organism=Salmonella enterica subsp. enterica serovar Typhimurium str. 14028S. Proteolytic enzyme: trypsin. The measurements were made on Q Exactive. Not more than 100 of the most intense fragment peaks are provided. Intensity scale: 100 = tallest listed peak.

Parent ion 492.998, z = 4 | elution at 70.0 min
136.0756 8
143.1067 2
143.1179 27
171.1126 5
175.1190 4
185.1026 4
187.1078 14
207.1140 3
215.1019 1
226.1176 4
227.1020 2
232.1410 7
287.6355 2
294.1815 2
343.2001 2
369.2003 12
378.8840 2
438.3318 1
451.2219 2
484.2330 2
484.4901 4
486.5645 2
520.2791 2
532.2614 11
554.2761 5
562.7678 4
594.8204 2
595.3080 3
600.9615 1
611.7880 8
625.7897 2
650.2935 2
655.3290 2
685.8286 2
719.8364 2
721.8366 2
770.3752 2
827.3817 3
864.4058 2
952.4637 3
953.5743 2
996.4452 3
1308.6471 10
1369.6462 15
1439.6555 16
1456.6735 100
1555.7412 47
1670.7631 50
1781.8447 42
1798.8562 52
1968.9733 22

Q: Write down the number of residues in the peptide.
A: 17 residues.

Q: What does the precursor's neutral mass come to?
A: The value is 1967.963 Da, the product of (m/z − 1.00728) and 4.

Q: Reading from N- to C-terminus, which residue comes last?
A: Arginine, R.

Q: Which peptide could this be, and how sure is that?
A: GIKDVSFDRSGFQYHGR
Estimated probability: 99%
Next best: -

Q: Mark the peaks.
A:
175.12 → y1
232.14 → y2
369.20 → y3
185.10 → y3^2
532.26 → y4
864.41 → y7
554.28 → y9^2
611.79 → y10^2
1369.65 → y11
1456.67 → y12
1555.74 → y13
1670.76 → y14
1798.86 → y15
171.11 → b2
655.33 → b12^2
1439.66 → y12-17
719.84 → y12-18^2
827.38 → y14-17^2
1781.84 → y15-17
143.12 → a2
1968.97 → p
187.11 → int. VS
215.10 → int. DV
343.20 → int. KDV
136.08 → Imm-Y

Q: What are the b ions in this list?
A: b2 and b12.

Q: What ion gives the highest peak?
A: The m/z 1456.6735 peak is y12, meaning the last 12 residues (SFDRSGFQYHGR), charge 1+.